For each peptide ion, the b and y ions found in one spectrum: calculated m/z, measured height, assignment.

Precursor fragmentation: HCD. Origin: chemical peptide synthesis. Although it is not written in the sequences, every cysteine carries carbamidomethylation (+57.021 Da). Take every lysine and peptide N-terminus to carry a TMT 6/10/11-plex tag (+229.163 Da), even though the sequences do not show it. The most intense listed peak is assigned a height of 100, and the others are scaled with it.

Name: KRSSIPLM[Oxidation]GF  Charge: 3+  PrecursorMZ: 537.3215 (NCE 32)
```
- 166.09=19 y1
- 223.11=19 y2
- 370.14=7 y3
- 459.30=6 b4++
- 515.84=33 b5++
- 564.37=18 b6++
- 580.28=4 y5
- 620.91=100 b7++
- 694.43=42 b8++
- 722.94=15 b9++
- 1030.68=2 b5
```

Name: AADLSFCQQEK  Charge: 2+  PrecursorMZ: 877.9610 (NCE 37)
```
- 301.21=36 b1
- 372.24=20 b2
- 376.28=38 y1
- 487.27=100 b3
- 505.32=15 y2
- 600.36=24 b4
- 633.38=16 y3
- 687.39=30 b5
- 761.44=9 y4
- 834.46=14 b6
- 921.47=14 y5
- 994.49=11 b7
- 1068.53=10 y6
- 1122.55=11 b8
- 1155.57=12 y7
- 1250.60=9 b9
- 1268.65=11 y8
- 1379.65=5 b10
- 1383.68=5 y9
- 1454.71=4 y10
```

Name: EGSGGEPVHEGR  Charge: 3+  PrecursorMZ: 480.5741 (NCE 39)
```
- 175.12=15 y1
- 181.10=2 y3++
- 232.14=40 y2
- 249.62=61 y4++
- 299.16=9 y5++
- 347.69=23 y6++
- 359.21=12 b1
- 361.18=44 y3
- 416.23=9 b2
- 498.24=100 y4
- 503.27=16 b3
- 560.29=32 b4
- 597.31=34 y5
- 617.31=90 b5
- 694.36=54 y6
- 746.35=92 b6
- 843.40=5 b7
- 942.47=6 b8
```

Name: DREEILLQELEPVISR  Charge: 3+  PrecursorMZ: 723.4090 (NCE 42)
```
- 175.12=28 y1
- 251.15=5 b2++
- 262.15=11 y2
- 286.18=5 y5++
- 315.67=6 b3++
- 345.20=8 b1
- 375.24=13 y3
- 380.20=77 b4++
- 436.74=31 b5++
- 474.30=9 y4
- 493.28=50 b6++
- 501.30=3 b2
- 549.82=32 b7++
- 571.36=100 y5
- 613.85=45 b8++
- 630.34=3 b3
- 678.37=51 b9++
- 700.40=22 y6
- 734.91=11 b10++
- 759.38=21 b4
- 799.44=15 b11++
- 813.48=29 y7
- 847.96=1 b12++
- 872.47=18 b5
- 912.51=3 y15++
- 942.53=27 y8
- 985.55=22 b6
- 997.55=3 b15++
- 1070.58=29 y9
- 1098.64=12 b7
- 1183.67=11 y10
- 1226.69=5 b8
- 1296.75=4 y11
- 1355.74=5 b9
- 1409.84=3 y12
```

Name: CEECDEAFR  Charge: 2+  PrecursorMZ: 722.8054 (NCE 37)
```
- 175.12=69 y1
- 322.19=8 y2
- 390.20=26 b1
- 393.22=42 y3
- 519.24=28 b2
- 522.27=98 y4
- 637.29=7 y5
- 648.29=36 b3
- 797.32=19 y6
- 808.32=16 b4
- 923.34=100 b5
- 926.37=18 y7
- 1052.39=56 b6
- 1055.41=17 y8
- 1123.42=36 b7
- 1270.49=20 b8
```

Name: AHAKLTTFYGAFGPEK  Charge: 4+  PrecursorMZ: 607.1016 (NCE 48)
```
- 219.64=16 b2++
- 255.16=6 b3++
- 289.53=31 b4+++
- 301.21=29 b1
- 301.69=41 y3++
- 327.22=11 b5+++
- 330.20=2 y4++
- 360.90=1 b6+++
- 376.28=100 y1
- 394.59=3 b7+++
- 433.78=45 b4++
- 438.27=23 b2
- 490.33=23 b5++
- 505.32=63 y2
- 509.30=10 b3
- 540.85=24 b6++
- 549.30=1 y8++
- 591.37=23 b7++
- 602.37=27 y3
- 659.39=23 y4
- 664.91=12 b8++
- 746.44=4 b9++
- 774.95=6 b10++
- 806.46=3 y5
- 866.56=2 b4
```

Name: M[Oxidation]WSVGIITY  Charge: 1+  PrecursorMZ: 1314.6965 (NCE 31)
```
- 283.13=4 y2
- 377.21=39 b1
- 563.28=27 b2
- 650.32=69 b3
- 749.39=52 b4
- 806.41=100 b5
- 919.49=98 b6
- 938.50=3 y8
- 1032.57=54 b7
- 1133.62=27 b8
```